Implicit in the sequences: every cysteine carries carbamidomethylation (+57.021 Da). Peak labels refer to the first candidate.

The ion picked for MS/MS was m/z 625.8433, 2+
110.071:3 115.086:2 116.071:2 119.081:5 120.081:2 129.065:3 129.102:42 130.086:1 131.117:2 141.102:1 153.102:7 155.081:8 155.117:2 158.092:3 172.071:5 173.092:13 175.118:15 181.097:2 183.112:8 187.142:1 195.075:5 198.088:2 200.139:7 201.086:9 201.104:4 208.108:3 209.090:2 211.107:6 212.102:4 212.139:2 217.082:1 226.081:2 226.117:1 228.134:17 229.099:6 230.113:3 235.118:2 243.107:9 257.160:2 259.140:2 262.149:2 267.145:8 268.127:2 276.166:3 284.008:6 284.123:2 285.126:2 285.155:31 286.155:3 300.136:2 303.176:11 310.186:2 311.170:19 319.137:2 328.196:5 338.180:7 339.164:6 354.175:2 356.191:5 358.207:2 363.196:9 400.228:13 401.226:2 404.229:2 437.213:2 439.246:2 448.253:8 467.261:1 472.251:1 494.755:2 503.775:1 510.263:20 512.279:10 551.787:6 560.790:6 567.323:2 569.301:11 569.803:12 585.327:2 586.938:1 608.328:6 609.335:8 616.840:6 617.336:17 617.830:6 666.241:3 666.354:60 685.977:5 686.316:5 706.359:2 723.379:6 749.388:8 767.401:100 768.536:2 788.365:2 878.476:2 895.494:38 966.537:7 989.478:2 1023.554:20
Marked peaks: 767.401 = y7, 666.354 = y6, 895.494 = y8, 285.155 = b3, 510.263 = y4, 1023.554 = y10, 228.134 = b2, 617.336 = precursor-NH3 2+, 175.118 = y1, 569.803 = y11 2+ M+1, 569.301 = y11 2+, 512.279 = y10 2+, 363.196 = y3, 243.107 = int NGA, 609.335 = y5, 267.145 = b3-H2O, 749.388 = y7-H2O, 448.253 = y8 2+, 966.537 = y9, 200.139 = a2, 338.180 = b4-H2O, 616.840 = precursor-H2O 2+, 560.790 = y11-NH3 2+, 211.107 = b2-NH3, 339.164 = b4-NH3, 328.196 = a4, 356.191 = b4, 172.071 = int NG, 158.092 = y1-NH3, 276.166 = y2, 129.065 = int GA, 259.140 = y2-NH3, 878.476 = y8-NH3, 257.160 = a3, 268.127 = b3-NH3, 358.207 = int GAKT, 585.327 = b6, 439.246 = y8-H2O 2+, 120.081 = imm F, 567.323 = b6-H2O, 503.775 = y10-NH3 2+, 467.261 = b5-NH3
What it could be:
1. LNGAKTGVFSTR (confident, 99%)
Modifications: none
Share of listed intensity explained: 65%
Bond coverage: 11 of 11
Organism: Homo sapiens
Neutral mass: 1249.672 Da

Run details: The sample was obtained from Homo sapiens. Enzyme: trypsin. Fragmentation | HCD.